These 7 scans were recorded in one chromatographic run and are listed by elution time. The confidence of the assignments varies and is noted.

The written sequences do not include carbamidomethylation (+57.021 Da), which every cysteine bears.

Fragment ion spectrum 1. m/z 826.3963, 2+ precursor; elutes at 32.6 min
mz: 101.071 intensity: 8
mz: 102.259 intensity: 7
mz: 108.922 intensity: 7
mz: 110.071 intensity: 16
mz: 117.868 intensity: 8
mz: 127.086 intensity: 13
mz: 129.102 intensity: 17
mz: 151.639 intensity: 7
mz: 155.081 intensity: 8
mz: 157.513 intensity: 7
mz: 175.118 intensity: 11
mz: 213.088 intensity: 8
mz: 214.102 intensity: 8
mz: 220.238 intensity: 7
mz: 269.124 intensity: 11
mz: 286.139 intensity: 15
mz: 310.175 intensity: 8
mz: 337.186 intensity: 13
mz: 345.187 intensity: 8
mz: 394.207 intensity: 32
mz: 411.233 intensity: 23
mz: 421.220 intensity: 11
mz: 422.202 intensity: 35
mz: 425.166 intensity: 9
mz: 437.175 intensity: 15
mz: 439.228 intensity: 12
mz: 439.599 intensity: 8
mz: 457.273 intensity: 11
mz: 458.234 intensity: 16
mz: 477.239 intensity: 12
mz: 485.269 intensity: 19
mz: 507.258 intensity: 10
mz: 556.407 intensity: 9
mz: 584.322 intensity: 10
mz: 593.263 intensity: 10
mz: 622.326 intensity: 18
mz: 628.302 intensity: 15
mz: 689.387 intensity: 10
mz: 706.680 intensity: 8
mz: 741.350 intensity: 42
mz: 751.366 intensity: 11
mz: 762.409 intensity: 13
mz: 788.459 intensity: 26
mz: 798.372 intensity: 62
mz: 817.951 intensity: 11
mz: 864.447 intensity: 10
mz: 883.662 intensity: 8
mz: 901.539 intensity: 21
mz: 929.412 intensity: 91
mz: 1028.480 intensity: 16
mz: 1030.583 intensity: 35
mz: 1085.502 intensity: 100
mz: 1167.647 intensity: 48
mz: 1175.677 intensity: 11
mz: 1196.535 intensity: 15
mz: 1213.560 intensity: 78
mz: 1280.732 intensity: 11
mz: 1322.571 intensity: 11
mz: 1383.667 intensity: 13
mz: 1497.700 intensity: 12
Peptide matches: {"GPNGLQGVMGP(+15.99)P(+15.99)GP(+15.99)P(+15.99)GR": "likely"}
Fragment ions:
  1085.50 y11
  929.41 y9
  1213.56 y12
  798.37 y8
  741.35 y7
  422.20 b5-NH3
  411.23 a5
  458.23 y4
  1028.48 y10
  1196.54 y12-NH3
  628.30 y6
  127.09 a2
  1383.67 y14
  439.23 b5
  1497.70 y15
  175.12 y1
  269.12 b3
  421.22 b5-H2O
  345.19 y3
  155.08 b2
  101.07 imm. Q

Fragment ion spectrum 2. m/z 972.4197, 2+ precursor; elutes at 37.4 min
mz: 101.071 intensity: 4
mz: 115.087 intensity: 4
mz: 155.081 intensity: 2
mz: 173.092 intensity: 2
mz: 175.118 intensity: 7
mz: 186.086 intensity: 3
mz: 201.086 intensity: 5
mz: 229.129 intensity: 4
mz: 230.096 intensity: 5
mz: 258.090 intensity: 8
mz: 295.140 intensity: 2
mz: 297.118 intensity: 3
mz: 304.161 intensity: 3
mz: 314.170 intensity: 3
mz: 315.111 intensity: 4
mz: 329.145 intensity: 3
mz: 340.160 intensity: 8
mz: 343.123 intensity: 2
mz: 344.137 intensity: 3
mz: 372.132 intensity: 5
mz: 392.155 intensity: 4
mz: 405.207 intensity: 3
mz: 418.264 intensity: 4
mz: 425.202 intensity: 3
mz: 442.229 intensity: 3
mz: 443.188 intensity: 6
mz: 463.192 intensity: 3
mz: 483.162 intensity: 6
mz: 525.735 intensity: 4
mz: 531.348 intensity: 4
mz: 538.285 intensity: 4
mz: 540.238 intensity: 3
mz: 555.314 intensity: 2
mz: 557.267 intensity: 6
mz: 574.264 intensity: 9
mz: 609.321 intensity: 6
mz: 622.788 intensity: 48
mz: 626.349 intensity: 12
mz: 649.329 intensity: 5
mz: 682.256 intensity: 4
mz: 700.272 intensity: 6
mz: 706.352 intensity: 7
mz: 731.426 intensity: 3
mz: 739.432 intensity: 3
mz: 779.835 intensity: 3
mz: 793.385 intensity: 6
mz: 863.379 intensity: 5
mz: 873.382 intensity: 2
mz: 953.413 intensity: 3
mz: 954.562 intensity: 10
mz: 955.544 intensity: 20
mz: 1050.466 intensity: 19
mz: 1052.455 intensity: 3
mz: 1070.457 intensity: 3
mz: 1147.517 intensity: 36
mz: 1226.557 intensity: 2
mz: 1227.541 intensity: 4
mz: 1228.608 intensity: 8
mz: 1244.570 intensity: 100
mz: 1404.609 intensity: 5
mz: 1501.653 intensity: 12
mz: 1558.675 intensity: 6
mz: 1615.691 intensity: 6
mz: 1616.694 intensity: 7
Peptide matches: {"AEQGGPCPPPCSGPFTER": "likely"}
Fragment ions:
  1244.57 y11
  622.79 y11++
  1147.52 y10
  1050.47 y9
  1501.65 y13
  574.26 y10++
  258.09 internal-PC
  340.16 internal-QGGP
  706.35 y6
  175.12 y1
  1616.69 y15 13C
  443.19 b5
  793.39 y7
  1558.68 y14
  1615.69 y15
  700.27 b7
  649.33 y5
  230.10 internal-PC-CO
  372.13 internal-GGPC
  1404.61 y12
  863.38 y16-H2O++
  201.09 b2
  315.11 internal-GPC
  1227.54 y11-NH3
  682.26 b7-H2O
  525.74 y9++
  101.07 imm. Q
  304.16 y2
  405.21 y3
  186.09 internal-QG
  329.15 b3
  540.24 b6
  779.84 y14++
  953.41 y8
  173.09 a2
  155.08 internal-GP
  1226.56 y11-H2O

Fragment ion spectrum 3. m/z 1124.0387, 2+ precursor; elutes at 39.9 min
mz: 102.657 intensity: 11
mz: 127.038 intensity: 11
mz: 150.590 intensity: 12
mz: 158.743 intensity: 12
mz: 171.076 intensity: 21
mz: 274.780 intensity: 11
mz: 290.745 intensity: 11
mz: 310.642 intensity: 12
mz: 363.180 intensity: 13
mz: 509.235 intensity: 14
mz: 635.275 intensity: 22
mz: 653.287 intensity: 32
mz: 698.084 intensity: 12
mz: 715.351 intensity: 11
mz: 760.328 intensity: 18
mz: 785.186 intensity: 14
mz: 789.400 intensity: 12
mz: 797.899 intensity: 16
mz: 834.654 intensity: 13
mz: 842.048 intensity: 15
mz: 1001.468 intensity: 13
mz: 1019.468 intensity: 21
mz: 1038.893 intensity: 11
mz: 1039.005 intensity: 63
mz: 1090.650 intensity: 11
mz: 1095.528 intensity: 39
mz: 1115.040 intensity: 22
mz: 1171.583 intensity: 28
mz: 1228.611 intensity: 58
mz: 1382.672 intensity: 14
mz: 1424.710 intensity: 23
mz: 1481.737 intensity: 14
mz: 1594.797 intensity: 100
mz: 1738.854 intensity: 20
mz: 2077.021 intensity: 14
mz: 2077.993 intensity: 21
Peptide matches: {"GP(+15.99)P(+15.99)GP(+15.99)AGAP(+15.99)GPVGP(+15.99)P(+15.99)GVQGIQGMR": "toss-up"}
Fragment ions:
  1594.80 y16
  1039.01 y22++
  1228.61 y12
  1095.53 y23++
  653.29 b8
  1171.58 y11
  1424.71 y14
  1115.04 parent-H2O++
  635.28 b8-H2O
  1019.47 b12
  171.08 b2
  1738.85 b20-H2O
  797.90 y16++
  1481.74 y15
  2077.02 y22
  363.18 y3
  1001.47 b12-H2O
  789.40 y7

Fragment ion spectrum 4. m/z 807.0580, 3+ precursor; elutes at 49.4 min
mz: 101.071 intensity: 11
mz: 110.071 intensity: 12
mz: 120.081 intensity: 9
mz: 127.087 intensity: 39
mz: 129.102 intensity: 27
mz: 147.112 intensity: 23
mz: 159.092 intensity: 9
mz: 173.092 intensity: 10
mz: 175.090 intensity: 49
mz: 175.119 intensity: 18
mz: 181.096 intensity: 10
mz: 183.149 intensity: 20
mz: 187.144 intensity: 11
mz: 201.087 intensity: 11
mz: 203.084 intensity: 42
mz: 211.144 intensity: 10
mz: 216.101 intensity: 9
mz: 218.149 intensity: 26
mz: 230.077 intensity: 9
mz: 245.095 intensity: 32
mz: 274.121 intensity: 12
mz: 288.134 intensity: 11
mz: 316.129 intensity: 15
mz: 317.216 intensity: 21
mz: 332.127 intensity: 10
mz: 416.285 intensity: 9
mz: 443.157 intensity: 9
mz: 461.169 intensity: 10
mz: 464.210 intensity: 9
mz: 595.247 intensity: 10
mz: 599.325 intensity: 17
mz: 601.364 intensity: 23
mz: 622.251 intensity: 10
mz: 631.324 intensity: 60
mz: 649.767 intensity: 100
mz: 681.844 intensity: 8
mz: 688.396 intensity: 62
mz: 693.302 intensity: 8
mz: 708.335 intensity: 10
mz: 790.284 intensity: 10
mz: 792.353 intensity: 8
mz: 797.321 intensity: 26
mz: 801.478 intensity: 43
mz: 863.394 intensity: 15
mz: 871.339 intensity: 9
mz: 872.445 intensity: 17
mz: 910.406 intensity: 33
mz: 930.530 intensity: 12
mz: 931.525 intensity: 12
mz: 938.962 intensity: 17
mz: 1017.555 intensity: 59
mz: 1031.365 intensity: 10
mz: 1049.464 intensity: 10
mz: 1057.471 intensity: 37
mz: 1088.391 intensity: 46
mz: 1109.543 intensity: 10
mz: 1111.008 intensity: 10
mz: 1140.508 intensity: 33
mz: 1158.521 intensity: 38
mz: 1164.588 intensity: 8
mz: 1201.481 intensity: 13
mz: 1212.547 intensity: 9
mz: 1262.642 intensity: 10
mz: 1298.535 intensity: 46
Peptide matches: {"AMAEE(+14.02)QHVFTPM(+15.99)SELSGQVVAK": "long shot", "AMAE(+14.02)EQHVFTPM(+15.99)SELSGQVVAK": "long shot"}
Positional isomers that this scan does not fully resolve.
Fragment ions (first sequence):
  688.40 y7
  631.32 y12++
  1017.56 y10
  175.09 a2
  801.48 y8
  203.08 b2
  1158.52 b10
  1057.47 b9
  1140.51 b10-H2O
  910.41 b8
  245.10 internal-PM(+15.99)
  129.10 y1-H2O
  218.15 y2
  147.11 y1
  601.36 y6
  317.22 y3
  599.33 y12-CH4SO++
  274.12 b3
  110.07 imm. H
  931.53 y9 13C
  930.53 y9
  201.09 internal-AE
  101.07 imm. Q
  173.09 internal-AE-CO
  461.17 internal-PM(+15.99)SE
  332.13 internal-MAE
  120.08 imm. F
  416.29 y4
  681.84 y13++
  1164.59 y11

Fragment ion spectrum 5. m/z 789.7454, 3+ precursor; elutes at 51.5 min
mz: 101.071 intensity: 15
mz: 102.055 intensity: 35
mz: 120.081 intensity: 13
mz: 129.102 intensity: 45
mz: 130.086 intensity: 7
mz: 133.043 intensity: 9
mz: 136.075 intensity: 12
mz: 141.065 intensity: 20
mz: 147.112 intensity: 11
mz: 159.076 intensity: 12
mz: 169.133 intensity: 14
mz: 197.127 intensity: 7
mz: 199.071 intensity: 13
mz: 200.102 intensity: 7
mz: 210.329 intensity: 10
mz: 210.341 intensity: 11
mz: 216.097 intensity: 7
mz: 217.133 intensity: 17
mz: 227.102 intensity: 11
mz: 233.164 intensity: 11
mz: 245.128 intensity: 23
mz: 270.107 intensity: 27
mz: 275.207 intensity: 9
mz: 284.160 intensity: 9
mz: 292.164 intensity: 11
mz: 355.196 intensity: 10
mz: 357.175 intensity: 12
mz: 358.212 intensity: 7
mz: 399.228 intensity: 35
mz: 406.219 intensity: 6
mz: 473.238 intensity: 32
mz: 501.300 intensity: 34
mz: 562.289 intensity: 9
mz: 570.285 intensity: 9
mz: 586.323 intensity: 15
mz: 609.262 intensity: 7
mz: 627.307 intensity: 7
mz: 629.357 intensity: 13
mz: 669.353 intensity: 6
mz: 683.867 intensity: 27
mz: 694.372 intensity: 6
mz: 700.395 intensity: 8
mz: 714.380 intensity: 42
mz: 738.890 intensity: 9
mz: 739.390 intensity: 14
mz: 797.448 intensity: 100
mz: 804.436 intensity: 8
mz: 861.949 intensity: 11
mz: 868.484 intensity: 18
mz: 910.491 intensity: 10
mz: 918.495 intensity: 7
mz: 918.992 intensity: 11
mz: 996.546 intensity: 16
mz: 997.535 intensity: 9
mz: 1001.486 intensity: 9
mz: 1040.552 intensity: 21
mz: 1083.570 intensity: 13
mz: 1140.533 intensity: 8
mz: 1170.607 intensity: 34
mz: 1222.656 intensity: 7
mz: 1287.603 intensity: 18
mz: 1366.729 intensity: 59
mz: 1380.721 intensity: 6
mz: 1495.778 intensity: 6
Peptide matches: {"ASEPFIDLQPISAGAAPAGAPEKK via the M+2 peak": "toss-up", "ASEPFIDLQ(+0.98)PISAGAAPAGAPEKK via the M+1 peak": "long shot"}
A deamidated peptide is hard to tell from a heavier isotope of the unmodified one.
Fragment ions (first sequence):
  797.45 y8
  129.10 y1-H2O
  714.38 internal-PFIDLQ
  399.23 y8++
  102.06 imm. E
  501.30 y4
  473.24 internal-PFID
  270.11 b3-H2O
  141.07 b2-H2O
  868.48 y9
  996.55 y11
  101.07 imm. Q
  586.32 internal-PFIDL
  629.36 y6
  120.08 imm. F
  357.18 internal-DLQ
  159.08 b2
  147.11 y1
  355.20 internal-PEK
  275.21 y2
  1001.49 b9
  700.40 y7
  358.21 internal-PFI
  216.10 internal-SAG
  627.31 b6-H2O
  130.09 y1-NH3
  200.10 internal-AGA

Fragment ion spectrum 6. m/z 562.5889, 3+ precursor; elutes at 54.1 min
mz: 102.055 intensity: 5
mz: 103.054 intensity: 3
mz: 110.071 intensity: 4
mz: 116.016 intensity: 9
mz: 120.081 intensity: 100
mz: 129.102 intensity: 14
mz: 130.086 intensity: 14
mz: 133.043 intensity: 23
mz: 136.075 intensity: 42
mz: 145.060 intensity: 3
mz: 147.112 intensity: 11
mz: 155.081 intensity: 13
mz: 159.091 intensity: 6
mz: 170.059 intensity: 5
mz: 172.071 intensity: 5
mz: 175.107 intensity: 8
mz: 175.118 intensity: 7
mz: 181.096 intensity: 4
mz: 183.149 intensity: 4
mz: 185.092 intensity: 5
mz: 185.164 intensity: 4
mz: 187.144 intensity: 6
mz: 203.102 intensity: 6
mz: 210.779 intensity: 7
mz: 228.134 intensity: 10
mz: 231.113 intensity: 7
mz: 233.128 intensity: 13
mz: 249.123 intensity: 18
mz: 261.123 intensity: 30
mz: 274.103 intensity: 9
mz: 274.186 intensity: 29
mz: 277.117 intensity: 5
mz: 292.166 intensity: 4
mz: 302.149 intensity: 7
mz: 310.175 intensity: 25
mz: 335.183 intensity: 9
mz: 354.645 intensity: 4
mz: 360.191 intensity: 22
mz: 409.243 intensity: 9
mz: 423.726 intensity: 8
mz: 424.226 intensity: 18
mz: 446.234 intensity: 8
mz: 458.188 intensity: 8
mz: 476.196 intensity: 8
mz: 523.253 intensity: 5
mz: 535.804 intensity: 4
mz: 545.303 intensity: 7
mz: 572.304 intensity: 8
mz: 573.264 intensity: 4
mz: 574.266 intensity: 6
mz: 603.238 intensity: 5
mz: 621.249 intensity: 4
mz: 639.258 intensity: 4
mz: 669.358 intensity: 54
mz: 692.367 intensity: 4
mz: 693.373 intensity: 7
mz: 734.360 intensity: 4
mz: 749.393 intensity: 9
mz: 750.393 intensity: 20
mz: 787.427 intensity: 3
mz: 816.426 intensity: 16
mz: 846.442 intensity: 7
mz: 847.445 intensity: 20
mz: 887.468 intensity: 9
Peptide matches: {"TTSGEYCAFP(+15.99)FVYK": "toss-up"}
Fragment ions:
  120.08 imm. F
  669.36 y5
  136.08 imm. Y
  261.12 internal-FP(+15.99)
  310.18 y2
  133.04 imm. C(cam)
  360.19 internal-P(+15.99)FV
  816.43 y6
  130.09 y1-NH3
  129.10 y1-H2O
  233.13 internal-FP(+15.99)-CO
  147.11 y1
  887.47 y7
  409.24 y3
  335.18 y5++
  274.10 internal-SGE
  476.20 b5
  458.19 b5-H2O
  175.11 a2
  203.10 b2
  185.09 b2-H2O
  523.25 internal-P(+15.99)FVY
  102.06 imm. E
  621.25 b6-H2O
  639.26 b6
  292.17 y2-H2O
  145.06 internal-SG

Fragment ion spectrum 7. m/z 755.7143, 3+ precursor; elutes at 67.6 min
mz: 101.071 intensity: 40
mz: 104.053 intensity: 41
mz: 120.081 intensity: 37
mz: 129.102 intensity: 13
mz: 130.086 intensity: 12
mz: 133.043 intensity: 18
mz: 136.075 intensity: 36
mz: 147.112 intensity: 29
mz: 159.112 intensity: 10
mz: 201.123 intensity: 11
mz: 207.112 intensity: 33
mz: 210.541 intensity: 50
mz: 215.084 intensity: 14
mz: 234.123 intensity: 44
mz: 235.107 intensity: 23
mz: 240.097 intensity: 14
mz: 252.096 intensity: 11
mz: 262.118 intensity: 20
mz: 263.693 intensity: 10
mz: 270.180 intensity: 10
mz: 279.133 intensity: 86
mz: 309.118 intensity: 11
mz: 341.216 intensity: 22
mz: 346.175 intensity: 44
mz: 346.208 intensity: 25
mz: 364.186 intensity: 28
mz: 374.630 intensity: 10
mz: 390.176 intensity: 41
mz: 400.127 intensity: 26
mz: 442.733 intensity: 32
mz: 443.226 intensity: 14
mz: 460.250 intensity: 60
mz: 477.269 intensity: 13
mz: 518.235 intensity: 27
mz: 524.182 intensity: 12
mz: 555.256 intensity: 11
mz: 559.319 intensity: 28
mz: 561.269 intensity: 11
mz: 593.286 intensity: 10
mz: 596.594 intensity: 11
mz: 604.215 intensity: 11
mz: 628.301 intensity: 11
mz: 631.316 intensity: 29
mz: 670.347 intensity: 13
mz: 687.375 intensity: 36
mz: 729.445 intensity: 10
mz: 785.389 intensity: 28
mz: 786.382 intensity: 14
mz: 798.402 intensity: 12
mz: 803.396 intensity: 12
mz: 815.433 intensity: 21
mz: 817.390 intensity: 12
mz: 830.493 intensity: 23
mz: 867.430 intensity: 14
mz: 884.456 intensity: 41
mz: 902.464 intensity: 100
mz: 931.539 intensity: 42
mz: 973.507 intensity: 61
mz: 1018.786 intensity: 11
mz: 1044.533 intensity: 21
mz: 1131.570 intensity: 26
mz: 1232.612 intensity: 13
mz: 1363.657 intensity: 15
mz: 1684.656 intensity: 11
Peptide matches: {"NFQQIATVMTSAASQQVNAQK": "near certain"}
Monoisotopic mass: 2264.1219 Da
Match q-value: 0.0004
Fragment ions:
  902.46 b8
  973.51 y9
  460.25 y4
  234.12 a2
  104.05 imm. M
  390.18 b3
  884.46 b8-H2O
  101.07 imm. Q
  120.08 imm. F
  687.38 y6
  442.73 y8-H2O++
  147.11 y1
  631.32 b5
  785.39 b7-H2O
  559.32 y5
  518.24 b4
  1131.57 y11
  346.21 y3
  815.43 y7
  1044.53 y10
  262.12 b2
  1363.66 b13
  443.23 y4-NH3
  786.38 b7-NH3
  129.10 y1-H2O
  1232.61 y12
  670.35 y6-NH3
  803.40 b7
  798.40 y7-NH3
  130.09 y1-NH3
  201.12 internal-TV

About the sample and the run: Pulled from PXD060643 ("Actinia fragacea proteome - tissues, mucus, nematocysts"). This one is from Actinia fragacea. The proteins were cleaved with trypsin. MS/MS acquired on Q Exactive HF.